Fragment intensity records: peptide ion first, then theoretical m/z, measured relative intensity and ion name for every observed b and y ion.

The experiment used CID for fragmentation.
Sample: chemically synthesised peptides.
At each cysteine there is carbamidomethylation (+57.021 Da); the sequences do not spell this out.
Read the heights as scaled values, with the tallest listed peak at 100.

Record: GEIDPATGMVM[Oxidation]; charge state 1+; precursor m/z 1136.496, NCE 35
396.162/1 y(3)
453.184/3 y(4)
512.235/1 b(5)
554.231/13 y(5)
583.272/3 b(6)
625.268/2 y(6)
684.320/20 b(7)
722.321/66 y(7)
741.341/12 b(8)
837.348/14 y(8)
872.382/51 b(9)
950.432/4 y(9)
971.450/100 b(10)

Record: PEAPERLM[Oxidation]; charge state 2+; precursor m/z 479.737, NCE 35
166.053/3 y(1)
227.103/61 b(2)
279.137/3 y(2)
298.140/51 b(3)
331.171/8 y(5)(2+)
366.689/9 y(6)(2+)
395.193/2 b(4)
397.214/3 b(7)(2+)
435.238/5 y(3)
524.235/2 b(5)
564.281/4 y(4)
661.334/100 y(5)
680.336/2 b(6)
732.371/97 y(6)
793.420/4 b(7)
861.413/12 y(7)

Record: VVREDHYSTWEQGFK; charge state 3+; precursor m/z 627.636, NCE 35
294.181/2 y(2)
351.203/7 y(3)
355.245/61 b(3)
368.690/74 b(6)(2+)
448.219/4 y(7)(2+)
450.222/98 b(7)(2+)
479.261/20 y(4)
484.288/33 b(4)
493.738/67 b(8)(2+)
544.262/9 b(9)(2+)
573.267/9 y(9)(2+)
599.315/26 b(5)
608.304/22 y(5)
637.302/7 b(10)(2+)
641.796/15 y(10)(2+)
699.310/17 y(11)(2+)
701.823/30 b(11)(2+)
736.374/89 b(6)
765.852/15 b(12)(2+)
794.383/63 y(6)
841.882/7 y(13)(2+)
867.897/33 b(14)(2+)
891.416/7 y(14)(2+)
895.431/54 y(7)
899.437/6 b(7)
982.463/100 y(8)
986.469/2 b(8)
1087.517/2 b(9)
1145.526/22 y(9)

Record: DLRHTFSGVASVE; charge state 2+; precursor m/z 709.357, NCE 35
247.129/8 y(2)
334.161/5 y(3)
385.219/8 b(3)
405.198/10 y(4)
429.217/13 b(7)(2+)
457.728/15 b(8)(2+)
504.266/5 y(5)
507.262/54 b(9)(2+)
522.278/8 b(4)
542.780/100 b(10)(2+)
561.288/8 y(6)
586.296/72 b(11)(2+)
595.302/10 y(11)(2+)
623.326/18 b(5)
635.831/62 b(12)(2+)
648.320/13 y(7)
651.844/18 y(12)(2+)
770.394/23 b(6)
795.388/5 y(8)
857.426/13 b(7)
896.436/8 y(9)
914.448/5 b(8)
1013.516/49 b(9)
1033.495/8 y(10)
1084.553/36 b(10)
1171.585/13 b(11)
1270.654/3 b(12)

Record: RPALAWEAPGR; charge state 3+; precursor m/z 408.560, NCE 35
165.100/7 y(3)(2+)
200.619/5 y(4)(2+)
232.140/3 y(2)
254.161/1 b(2)
255.163/3 b(5)(2+)
265.140/4 y(5)(2+)
325.198/2 b(3)
329.193/32 y(3)
348.203/31 b(6)(2+)
358.180/28 y(6)(2+)
393.698/2 y(7)(2+)
400.230/100 y(4)
412.724/4 b(7)(2+)
438.282/7 b(4)
448.243/42 b(8)(2+)
509.319/29 b(5)
529.273/25 y(5)
695.399/11 b(6)
715.352/2 y(6)
824.441/4 b(7)
895.478/1 b(8)

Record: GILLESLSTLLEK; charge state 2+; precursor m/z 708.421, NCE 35
276.155/6 y(2)
284.197/13 b(3)
389.239/19 y(3)
397.281/10 b(4)
502.324/15 y(4)
510.285/1 y(9)(2+)
526.324/17 b(5)
566.827/2 y(10)(2+)
603.371/28 y(5)
613.356/14 b(6)
623.369/23 y(11)(2+)
679.911/27 y(12)(2+)
690.403/100 y(6)
726.440/20 b(7)
803.487/42 y(7)
813.472/11 b(8)
890.519/38 y(8)
914.519/6 b(9)
1019.562/41 y(9)
1027.603/10 b(10)
1132.646/20 y(10)
1140.688/11 b(11)
1245.730/5 y(11)
1269.730/15 b(12)

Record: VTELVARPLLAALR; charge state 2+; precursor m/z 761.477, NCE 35
288.203/1 y(2)
330.166/5 b(3)
359.240/2 y(3)
430.277/4 y(4)
443.250/10 b(4)
455.303/1 y(8)(2+)
490.822/3 y(9)(2+)
540.356/4 y(10)(2+)
542.318/4 b(5)
543.361/4 y(5)
546.842/4 b(10)(2+)
582.361/5 b(11)(2+)
596.898/100 y(11)(2+)
613.356/2 b(6)
617.880/3 b(12)(2+)
656.445/4 y(6)
661.419/8 y(12)(2+)
674.422/3 b(13)(2+)
711.943/6 y(13)(2+)
753.498/43 y(7)
769.457/11 b(7)
909.599/2 y(8)
979.594/5 b(9)
980.636/5 y(9)
1092.678/8 b(10)
1163.715/10 b(11)
1234.752/17 b(12)
1347.836/30 b(13)

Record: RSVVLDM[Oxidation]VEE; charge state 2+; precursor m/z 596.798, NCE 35
244.140/1 b(2)
277.103/16 y(2)
278.184/1 b(5)(2+)
343.209/12 b(3)
376.171/12 y(3)
409.215/6 b(7)(2+)
442.277/36 b(4)
458.750/34 b(8)(2+)
523.207/100 y(4)
555.361/52 b(5)
638.234/27 y(5)
670.388/17 b(6)
751.318/22 y(6)
817.424/35 b(7)
850.386/13 y(7)
916.492/98 b(8)
949.455/2 y(8)
1045.535/71 b(9)

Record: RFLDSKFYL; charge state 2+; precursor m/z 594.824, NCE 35
295.165/29 y(2)
304.177/2 b(2)
329.184/1 y(5)(2+)
417.261/9 b(3)
442.234/7 y(3)
443.239/2 y(7)(2+)
447.745/25 b(7)(2+)
516.774/4 y(8)(2+)
529.277/100 b(8)(2+)
532.288/84 b(4)
570.329/4 y(4)
619.320/11 b(5)
657.361/36 y(5)
747.415/55 b(6)
772.388/1 y(6)
894.483/43 b(7)
1032.540/2 y(8)
1057.547/1 b(8)

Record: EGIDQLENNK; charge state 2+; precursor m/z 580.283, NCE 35
187.071/3 b(2)
261.156/17 y(2)
300.155/7 b(3)
373.196/2 y(6)(2+)
375.199/68 y(3)
415.182/11 b(4)
430.709/10 y(7)(2+)
487.251/28 y(8)(2+)
504.241/100 y(4)
515.762/6 y(9)(2+)
543.241/7 b(5)
617.325/87 y(5)
656.325/10 b(6)
745.384/35 y(6)
785.368/13 b(7)
860.411/58 y(7)
899.411/5 b(8)
973.495/3 y(8)
1013.453/5 b(9)
1030.516/2 y(9)

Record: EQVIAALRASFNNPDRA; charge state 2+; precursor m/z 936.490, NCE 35
357.177/6 b(3)
441.264/8 b(8)(2+)
458.236/10 y(4)
541.298/2 b(5)
572.279/10 y(5)
574.284/2 y(10)(2+)
612.335/4 b(6)
666.344/4 y(12)(2+)
686.322/6 y(6)
701.863/2 y(13)(2+)
725.419/2 b(7)
758.405/6 y(14)(2+)
807.939/4 y(15)(2+)
833.390/10 y(7)
871.968/100 y(16)(2+)
881.520/19 b(8)
891.966/90 b(16)(2+)
920.422/17 y(8)
952.557/4 b(9)
991.459/35 y(9)
1039.589/6 b(10)
1186.658/6 b(11)
1300.701/10 b(12)
1414.744/23 b(13)
1626.823/71 b(15)